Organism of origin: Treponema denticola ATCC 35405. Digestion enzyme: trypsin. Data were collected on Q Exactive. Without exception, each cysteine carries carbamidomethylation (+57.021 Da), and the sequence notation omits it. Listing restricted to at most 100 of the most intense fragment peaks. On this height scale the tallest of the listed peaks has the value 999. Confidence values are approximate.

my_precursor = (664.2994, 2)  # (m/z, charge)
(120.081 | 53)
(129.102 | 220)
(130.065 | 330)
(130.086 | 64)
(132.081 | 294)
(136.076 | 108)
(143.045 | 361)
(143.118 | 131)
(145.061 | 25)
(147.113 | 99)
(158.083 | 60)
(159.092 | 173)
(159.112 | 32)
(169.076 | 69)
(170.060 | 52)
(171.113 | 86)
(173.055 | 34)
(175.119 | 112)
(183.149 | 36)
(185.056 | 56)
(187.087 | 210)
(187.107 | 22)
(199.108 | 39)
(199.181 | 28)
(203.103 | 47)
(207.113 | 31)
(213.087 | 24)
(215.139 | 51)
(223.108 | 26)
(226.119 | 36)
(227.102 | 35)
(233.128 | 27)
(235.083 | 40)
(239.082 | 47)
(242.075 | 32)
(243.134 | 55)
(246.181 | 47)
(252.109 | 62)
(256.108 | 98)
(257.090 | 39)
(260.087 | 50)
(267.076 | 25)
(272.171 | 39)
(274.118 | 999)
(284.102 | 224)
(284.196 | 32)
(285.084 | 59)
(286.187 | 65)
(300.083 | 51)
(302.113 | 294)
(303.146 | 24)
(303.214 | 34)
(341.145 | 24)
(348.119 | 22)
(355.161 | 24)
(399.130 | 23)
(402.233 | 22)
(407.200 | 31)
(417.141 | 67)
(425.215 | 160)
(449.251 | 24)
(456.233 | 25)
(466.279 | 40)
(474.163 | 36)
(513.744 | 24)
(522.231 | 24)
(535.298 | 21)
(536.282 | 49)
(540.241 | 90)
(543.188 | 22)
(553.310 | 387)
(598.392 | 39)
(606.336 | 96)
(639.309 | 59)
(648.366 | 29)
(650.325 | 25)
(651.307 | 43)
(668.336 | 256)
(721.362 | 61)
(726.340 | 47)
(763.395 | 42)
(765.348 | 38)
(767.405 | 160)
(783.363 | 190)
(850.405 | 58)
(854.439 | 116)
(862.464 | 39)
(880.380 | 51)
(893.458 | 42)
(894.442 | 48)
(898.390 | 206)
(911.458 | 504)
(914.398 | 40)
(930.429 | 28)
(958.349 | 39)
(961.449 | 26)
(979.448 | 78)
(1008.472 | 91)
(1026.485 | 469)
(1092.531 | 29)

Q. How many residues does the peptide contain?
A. A total of 11 residues.

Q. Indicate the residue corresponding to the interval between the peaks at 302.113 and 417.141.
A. Between the peaks lies a gap of 115.028, matching aspartate (D), for which the residue mass is 115.027.

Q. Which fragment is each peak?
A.
a2: 274.118
y8: 911.458
y9: 1026.485
y4: 553.310
b2: 302.113
y5: 668.336
b2-H2O: 284.102
y1-H2O: 129.102
W immonium: 159.092
y6: 767.405
y7: 854.439
Y immonium: 136.076
y1: 147.113
y9-H2O: 1008.472
b3: 417.141
y2-NH3: 286.187
y1-NH3: 130.086
DGS internal: 260.087
y4-NH3: 536.282
y5-NH3: 651.307
y3: 466.279
b4: 474.163
y2: 303.214
DG internal: 173.055
SV-CO internal: 159.112
y5-H2O: 650.325
y8²⁺: 456.233
GS internal: 145.061
y3-NH3: 449.251
DSYR internal: 522.231
y9²⁺: 513.744
b3-H2O: 399.130
SV internal: 187.107
b5-H2O: 543.188
y4-H2O: 535.298

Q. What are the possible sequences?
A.
- DWDGSVDSYRK: 99%

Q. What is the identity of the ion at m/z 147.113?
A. For m/z 147.113, the assignment is y1: the last residue (K), charge 1+.

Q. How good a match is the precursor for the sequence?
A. The calculated value is m/z 664.2993, and the resulting error is +0.2 ppm.